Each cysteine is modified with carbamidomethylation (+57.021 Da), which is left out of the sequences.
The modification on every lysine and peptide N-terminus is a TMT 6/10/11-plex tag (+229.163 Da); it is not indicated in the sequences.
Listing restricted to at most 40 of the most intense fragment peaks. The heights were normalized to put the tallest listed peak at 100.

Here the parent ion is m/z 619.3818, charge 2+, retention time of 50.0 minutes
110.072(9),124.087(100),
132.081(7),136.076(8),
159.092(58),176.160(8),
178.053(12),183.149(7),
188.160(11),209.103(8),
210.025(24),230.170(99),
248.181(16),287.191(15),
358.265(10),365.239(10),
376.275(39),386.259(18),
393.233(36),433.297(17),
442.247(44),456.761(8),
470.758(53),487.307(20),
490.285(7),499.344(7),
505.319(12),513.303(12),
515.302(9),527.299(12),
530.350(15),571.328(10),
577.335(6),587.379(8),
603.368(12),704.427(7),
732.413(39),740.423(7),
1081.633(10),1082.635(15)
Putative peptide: GVISFEK
Conf.: 0.90
Other contenders: none
Modified residues: only the fixed ones
Calculated mass: 1236.7484 Da
Error: +0.5 ppm
Share of listed intensity explained: 27%
Observed mass: 1236.749 Da
Explained peaks: 230.170 -> whole tag; 376.275 -> y1; 487.307 -> y2-H2O; 386.259 -> b2; 287.191 -> b1; 505.319 -> y2; 358.265 -> a2; 499.344 -> b3

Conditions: The peptides come from proteins digested with trypsin.